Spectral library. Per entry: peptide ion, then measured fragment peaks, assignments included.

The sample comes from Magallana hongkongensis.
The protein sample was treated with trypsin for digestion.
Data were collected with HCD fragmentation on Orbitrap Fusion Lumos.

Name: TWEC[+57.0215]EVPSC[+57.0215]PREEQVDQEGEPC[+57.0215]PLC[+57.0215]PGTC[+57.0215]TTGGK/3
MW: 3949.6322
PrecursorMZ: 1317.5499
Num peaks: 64
178.23 8
230.09 7 internal C[+57.0215]P-CO
258.09 19 internal C[+57.0215]P
260.14 13 a2
261.15 5 y3
272.07 5 internal EC[+57.0215]-H2O
288.13 19 b2
290.08 11 internal EC[+57.0215]
362.20 4 y4
371.17 7 internal C[+57.0215]PL
389.15 9 internal C[+57.0215]EV
401.11 6 internal EC[+57.0215]E-H2O
417.18 9 b3
419.12 7 internal EC[+57.0215]E
463.25 3 y5
468.23 5 internal PC[+57.0215]PL
518.19 4 internal EC[+57.0215]EV
577.20 8 b4
601.23 3
605.20 3 internal WEC[+57.0215]E
615.24 4
623.28 7 y6
624.79 9 y12²⁺
628.26 5 internal PC[+57.0215]PLC[+57.0215]
678.25 3 a5
688.24 7 b5-H2O
704.80 4 y13²⁺
706.25 12 b5
724.33 4 y7
750.31 3
753.33 20 y14²⁺
761.29 3
777.32 5 a6
781.35 4 y8
787.31 13 b6-H2O
805.32 12 b6
860.39 7 y9-H2O
878.40 100 y9
984.42 3
1021.41 4 y10-NH3
1038.43 28 y10
1083.49 5
1198.51 12
1248.57 46 y12
1297.56 4
1326.57 4
1401.61 3 y25²⁺
1402.11 6 y25²⁺ 13C
1408.59 4 y13
1455.61 7
1482.62 3
1488.63 3 y14-NH3
1505.65 37 y14
1512.63 3
1564.66 3 y28-H2O²⁺
1565.16 8 y28-NH3²⁺
1573.66 20 y28²⁺
1574.16 53 y28²⁺ 13C
1613.68 3
1614.69 4 y29-NH3²⁺
1623.70 8
1641.68 18
1691.72 5 y16
1768.23 3
Certainty: 0.99

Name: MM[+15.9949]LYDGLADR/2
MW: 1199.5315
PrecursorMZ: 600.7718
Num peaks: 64
110.07 5
115.09 12
120.08 20
126.05 7
129.10 12
136.08 10 imm Y
143.12 5
147.11 5
157.13 7
158.09 5 y1-NH3
165.10 5
167.08 5
167.12 6
169.13 7
175.12 40 y1
178.23 26
183.15 11
187.09 16
187.11 6
187.14 5
193.10 6
195.11 12
197.13 8
198.06 59
198.12 6
201.12 11
203.08 28
210.02 30
211.11 5
211.14 5
212.14 11
213.09 6
213.12 6
215.08 16 b2-CH4SO
233.13 10 internal M[+15.9949]L-CO
254.15 5
261.13 5 internal M[+15.9949]L
262.06 8
272.12 5
279.08 68 b2
281.08 7
290.15 6 y2
310.18 6
310.19 7
328.17 12 b3-CH4SO
361.18 9 y3
389.22 8
392.17 28 b3
402.18 7
406.24 15
407.23 10
407.25 15
431.14 6
504.30 7
531.29 65 y5
557.34 7
568.77 9 p-CH4SO²⁺
584.22 5
646.31 51 y6
809.38 89 y7
922.46 100 y8
1005.50 8 y9-CH4SO
1063.48 7
1069.50 5 y9
Certainty: 0.90
Next best: M[+15.9949]MLYDGLADR, 0.05

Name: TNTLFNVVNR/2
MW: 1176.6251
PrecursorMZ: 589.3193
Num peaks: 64
115.09 4
120.08 6 imm F
126.05 6
129.07 8
169.13 4
175.12 14 y1
178.22 8
178.23 5
183.15 7
186.12 6 internal NV-CO
187.14 6
195.11 6
197.13 4
199.07 4 b2-NH3
210.03 8
211.11 5
211.14 5
214.12 5 internal NV
216.10 39 b2
228.13 16
229.09 7
282.17 6
289.16 8 y2
299.13 23 b3-H2O
303.21 22
317.15 25 b3
328.16 8
330.69 8
342.18 13
367.20 4
379.20 5
379.22 12
384.22 5
385.21 5
388.23 18 y3
412.22 8 b4-H2O
460.26 4 internal FNVV
466.28 6
487.30 11 y4
505.27 6
529.79 4 y9-H2O²⁺
557.31 5
563.33 12
580.81 4 p-NH3²⁺
599.35 32
601.34 37 y5
618.36 6
648.34 6
648.67 5
654.38 12
654.87 22
660.38 13
663.38 4
671.35 7
731.38 5 y6-NH3
746.41 9
748.41 100 y6
757.44 16
827.46 4
861.49 41 y7
874.47 14
945.52 4 y8-NH3
962.54 43 y8
987.55 11
Certainty: 0.99

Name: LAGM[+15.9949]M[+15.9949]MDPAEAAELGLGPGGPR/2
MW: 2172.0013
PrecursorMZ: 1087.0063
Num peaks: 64
159.08 4
168.07 4
178.23 45
181.10 4
186.08 4
187.07 3
195.11 4
204.09 5
205.06 4 internal GM[+15.9949]
210.02 15
211.01 4
223.07 9
227.10 5
242.15 6 b3
270.14 4
284.12 9 internal DPA
288.10 4
294.11 7
297.72 4
310.14 4
328.15 9
352.10 4 internal GM[+15.9949]M[+15.9949]
358.18 4
369.18 5 internal PAEA
377.15 4
389.18 7 b4
394.11 7 internal M[+15.9949]MD
414.57 4
420.15 4
440.22 4
472.22 5 b5-CH4SO
483.27 8 y5
506.22 4
540.29 20 y6
575.80 3
593.73 4
598.17 9
603.26 6 b6-CH4SO
653.37 5 y7
707.27 8
710.39 14 y8
718.29 9 b7-CH4SO
782.29 11 b7
823.48 15 y9
886.33 4
911.41 4
952.52 10 y10
990.38 6
1023.44 5
1023.55 17 y11
1025.44 6
1037.49 5
1072.43 10
1089.45 15
1094.59 30 y12
1130.48 5
1223.64 11 y13
1259.51 5
1271.25 4
1294.68 5 y14
1295.68 5 y14 13C
1391.73 100 y15
1506.75 18 y16
1637.79 12 y17
Certainty: 0.90
Next best: LAGM[+15.9949]MM[+15.9949]DPAEAAELGLGPGGPR, 0.05